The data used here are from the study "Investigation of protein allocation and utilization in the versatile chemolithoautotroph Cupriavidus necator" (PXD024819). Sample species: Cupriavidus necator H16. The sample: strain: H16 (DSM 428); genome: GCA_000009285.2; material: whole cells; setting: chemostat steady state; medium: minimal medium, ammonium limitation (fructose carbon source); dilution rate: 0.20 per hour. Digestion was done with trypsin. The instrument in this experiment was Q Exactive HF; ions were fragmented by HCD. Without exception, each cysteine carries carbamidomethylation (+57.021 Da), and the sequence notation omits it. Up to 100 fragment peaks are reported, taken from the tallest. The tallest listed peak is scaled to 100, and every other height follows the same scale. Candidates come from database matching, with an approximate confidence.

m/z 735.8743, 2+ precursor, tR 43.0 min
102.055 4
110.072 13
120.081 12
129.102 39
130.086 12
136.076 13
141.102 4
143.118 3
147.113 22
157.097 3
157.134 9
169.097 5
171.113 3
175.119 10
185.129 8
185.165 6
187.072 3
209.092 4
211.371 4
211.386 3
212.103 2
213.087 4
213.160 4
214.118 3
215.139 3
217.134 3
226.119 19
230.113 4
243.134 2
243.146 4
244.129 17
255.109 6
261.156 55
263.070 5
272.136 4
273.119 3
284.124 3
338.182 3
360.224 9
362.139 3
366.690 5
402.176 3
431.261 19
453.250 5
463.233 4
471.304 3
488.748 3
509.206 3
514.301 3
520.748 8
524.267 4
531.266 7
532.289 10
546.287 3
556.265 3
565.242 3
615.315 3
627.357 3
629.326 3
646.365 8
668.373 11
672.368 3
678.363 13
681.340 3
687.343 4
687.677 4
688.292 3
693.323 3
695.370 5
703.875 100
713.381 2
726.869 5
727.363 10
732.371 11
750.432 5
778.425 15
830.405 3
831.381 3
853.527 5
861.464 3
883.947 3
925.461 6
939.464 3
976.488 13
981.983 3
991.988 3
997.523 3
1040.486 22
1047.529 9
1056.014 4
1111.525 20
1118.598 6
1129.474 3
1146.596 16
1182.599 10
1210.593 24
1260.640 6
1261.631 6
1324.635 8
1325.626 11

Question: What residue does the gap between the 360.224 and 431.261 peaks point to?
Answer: The interval measures 71.037 and matches alanine (A), residue mass 71.037.

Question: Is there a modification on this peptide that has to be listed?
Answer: Yes: oxidation on M7.

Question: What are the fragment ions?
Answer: y1 +K = 147.113 | y2 +N = 261.156 | y3 +V = 360.224 | y4 +A = 431.261 | y5 +D = 546.287 | y6 +M[Oxidation] = 693.323 | y8 +FV = 939.464 | y11++ +RFL = 678.363 | b2 +DR = 272.136 | b4 +FL = 532.289 | b6 +FV = 778.425 | b7 +M[Oxidation] = 925.461 | b7++ = 463.233 | b8 +D = 1040.486 | b8++ = 520.748 | b9 +A = 1111.525 | b9++ = 556.265 | b10 +V = 1210.593 | b11 +N = 1324.635 | y1-H2O = 129.102 | y1-NH3 = 130.086 | y2-H2O = 243.146 | y2-NH3 = 244.129 | y6-CH4SO = 629.326 | y11-CH4SO++ = 646.365 | b2-NH3 = 255.109 | b3-NH3 = 402.176 | b7-CH4SO = 861.464 | b8-CH4SO = 976.488 | b9-CH4SO = 1047.529 | b10-CH4SO = 1146.596 | b11-CH4SO = 1260.640 | a6 = 750.432 | a10 = 1182.599 | precursor-CH4SO++ = 703.875 | precursor-H2O++ = 726.869 | precursor-NH3++ = 727.363 | VM[Oxidation]D internal = 362.139 | FVM[Oxidation]D internal = 509.206 | F immonium = 120.081

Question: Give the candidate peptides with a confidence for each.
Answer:
* DRFLFVM[Oxidation]DAVNK: very strong, 99%
Probably co-isolated: ESREGEPQTDIIILTHITR (3+), giving y1 = 175.119 | y5 = 627.357 | b6 = 688.292 | y7 = 853.527 | b10 = 1129.474